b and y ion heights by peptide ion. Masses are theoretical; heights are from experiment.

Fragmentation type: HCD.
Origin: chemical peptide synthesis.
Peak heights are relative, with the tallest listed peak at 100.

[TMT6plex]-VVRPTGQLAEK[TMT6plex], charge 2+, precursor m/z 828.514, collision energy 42
329.239 -> 100 "b1+"
376.276 -> 87 "y1+"
428.307 -> 40 "b2+"
505.318 -> 24 "y2+"
576.355 -> 36 "y3+"
584.408 -> 34 "b3+"
689.440 -> 12 "y4+"
839.530 -> 9 "b6+"
967.589 -> 8 "b7+"
1072.620 -> 32 "y8+"
1080.673 -> 7 "b8+"
1280.752 -> 19 "b10+"

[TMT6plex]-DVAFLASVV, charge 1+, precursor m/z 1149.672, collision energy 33
345.197 -> 28 "b1+"
444.266 -> 34 "b2+"
515.303 -> 68 "b3+"
662.371 -> 100 "b4+"
775.455 -> 76 "b5+"
846.492 -> 58 "b6+"
933.524 -> 35 "b7+"
1032.593 -> 6 "b8+"

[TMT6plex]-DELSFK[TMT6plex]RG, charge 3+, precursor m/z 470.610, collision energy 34
232.140 -> 4 "y2+"
295.203 -> 5 "y3++"
345.197 -> 45 "b1+"
368.737 -> 7 "y4++"
412.253 -> 10 "y5++"
468.795 -> 96 "y6++"
474.240 -> 93 "b2+"
533.316 -> 100 "y7++"
587.324 -> 35 "b3+"
589.845 -> 44 "b6++"
674.356 -> 30 "b4+"
823.499 -> 2 "y5+"

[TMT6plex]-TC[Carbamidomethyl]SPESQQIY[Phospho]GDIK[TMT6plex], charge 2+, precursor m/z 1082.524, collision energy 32
331.218 -> 21 "b1+"
376.276 -> 72 "y1+"
489.360 -> 100 "y2+"
491.249 -> 22 "b2+"
578.281 -> 47 "b3+"
661.408 -> 22 "y4+"
793.887 -> 5 "y11++"
804.376 -> 28 "b5+"
891.408 -> 9 "b6+"
904.438 -> 17 "y5+"
1017.522 -> 13 "y6+"
1019.467 -> 26 "b7+"
1147.525 -> 15 "b8+"
1260.609 -> 16 "b9+"
1360.671 -> 10 "y9+"
1586.766 -> 21 "y11+"
1675.687 -> 30 "b12+"

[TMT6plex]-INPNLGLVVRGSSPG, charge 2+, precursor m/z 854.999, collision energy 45
173.092 -> 60 "y2+"
260.124 -> 8 "y3+"
343.254 -> 100 "b1+"
457.297 -> 68 "b2+"
554.350 -> 6 "b3+"
560.279 -> 10 "y6+"
659.347 -> 7 "y7+"
668.393 -> 29 "b4+"
758.416 -> 5 "y8+"
781.477 -> 9 "b5+"
838.498 -> 44 "b6+"
871.500 -> 4 "y9+"
928.521 -> 14 "y10+"
951.582 -> 17 "b7+"
1041.605 -> 9 "y11+"
1050.651 -> 5 "b8+"
1252.701 -> 17 "y13+"
1366.744 -> 9 "y14+"